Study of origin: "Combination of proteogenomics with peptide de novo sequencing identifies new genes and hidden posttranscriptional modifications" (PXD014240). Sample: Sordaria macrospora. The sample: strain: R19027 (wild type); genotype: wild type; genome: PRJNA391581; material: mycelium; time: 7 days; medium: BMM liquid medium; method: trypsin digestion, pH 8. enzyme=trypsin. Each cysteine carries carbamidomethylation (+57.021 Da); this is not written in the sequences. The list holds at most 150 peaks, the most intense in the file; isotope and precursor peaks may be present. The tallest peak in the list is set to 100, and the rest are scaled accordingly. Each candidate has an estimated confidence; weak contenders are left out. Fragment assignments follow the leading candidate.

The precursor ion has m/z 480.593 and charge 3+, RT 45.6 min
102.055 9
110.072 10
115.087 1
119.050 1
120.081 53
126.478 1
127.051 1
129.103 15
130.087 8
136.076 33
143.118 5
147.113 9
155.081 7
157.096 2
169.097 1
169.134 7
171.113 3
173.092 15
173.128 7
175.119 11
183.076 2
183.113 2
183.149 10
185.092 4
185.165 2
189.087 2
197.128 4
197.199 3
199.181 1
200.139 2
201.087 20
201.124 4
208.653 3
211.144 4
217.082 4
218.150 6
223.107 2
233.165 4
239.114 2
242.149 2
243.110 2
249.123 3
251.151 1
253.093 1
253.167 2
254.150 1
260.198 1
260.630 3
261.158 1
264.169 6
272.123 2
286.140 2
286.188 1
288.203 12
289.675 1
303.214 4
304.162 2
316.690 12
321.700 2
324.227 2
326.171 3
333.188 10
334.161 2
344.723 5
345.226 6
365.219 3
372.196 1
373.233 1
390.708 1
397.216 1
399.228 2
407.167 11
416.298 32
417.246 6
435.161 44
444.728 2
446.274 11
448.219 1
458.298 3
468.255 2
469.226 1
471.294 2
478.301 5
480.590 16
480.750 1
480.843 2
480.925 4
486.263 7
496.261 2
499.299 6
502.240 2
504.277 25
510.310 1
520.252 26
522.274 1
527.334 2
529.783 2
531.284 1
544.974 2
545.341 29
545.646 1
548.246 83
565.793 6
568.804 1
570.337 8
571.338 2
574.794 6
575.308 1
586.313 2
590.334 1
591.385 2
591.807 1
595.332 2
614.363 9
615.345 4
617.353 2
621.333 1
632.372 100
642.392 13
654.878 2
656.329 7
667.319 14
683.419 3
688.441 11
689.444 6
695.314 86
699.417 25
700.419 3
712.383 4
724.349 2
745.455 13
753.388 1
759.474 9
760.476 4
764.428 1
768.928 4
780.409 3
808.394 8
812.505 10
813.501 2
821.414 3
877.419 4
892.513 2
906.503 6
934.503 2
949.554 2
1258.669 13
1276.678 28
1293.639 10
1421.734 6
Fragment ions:
  147.113 y1 +K
  303.214 y2 +R
  416.298 y3 +I
  208.653 y3 2+
  545.341 y4 +E
  632.372 y5 +S
  316.690 y5 2+
  745.455 y6 +I
  373.233 y6 2+
  183.076 b2 +[-17.0265]-QA
  435.161 b4 +DH
  548.246 b5 +I
  695.314 b6 +F
  808.394 b7 +I
  448.219 b8 2+ +S
  129.103 y1-H2O
  130.087 y1-NH3
  286.188 y2-NH3
  200.139 y3-NH3 2+
  527.334 y4-H2O
  264.169 y4-H2O 2+
  614.363 y5-H2O
  615.345 y5-NH3
  877.419 b8-H2O
  155.081 a2
  407.167 a4
  520.252 a5
  667.319 a6
  480.590 parent 3+
  173.128 internal-IS-CO
  183.113 internal-IS-H2O
  189.087 internal-SE-CO
  201.124 internal-IS
  217.082 internal-SE
  233.165 internal-IF-CO
  251.151 internal-HI
  253.093 internal-DH
  261.158 internal-IF
  102.055 Imm-E
  110.072 Imm-H
  120.081 Imm-F
  480.925 parent 3+ isotope
Candidates:
- [-17.0265]-QADHIFISEIRK (confidence 99%)
Molecular formula: C65H102N18O19
Calculated mass: 1438.7569 Da
Taxon: Sordaria macrospora
Precursor neutral mass: 1438.757 Da
Likely co-fragmented peptide: LGDPLDKETHLGPVISAR (4+, m/z 480.27): b2 171.113, y1 175.119, b3 286.140, y3 333.188, y4 446.274, y6 642.392, y7 699.417, y9 949.554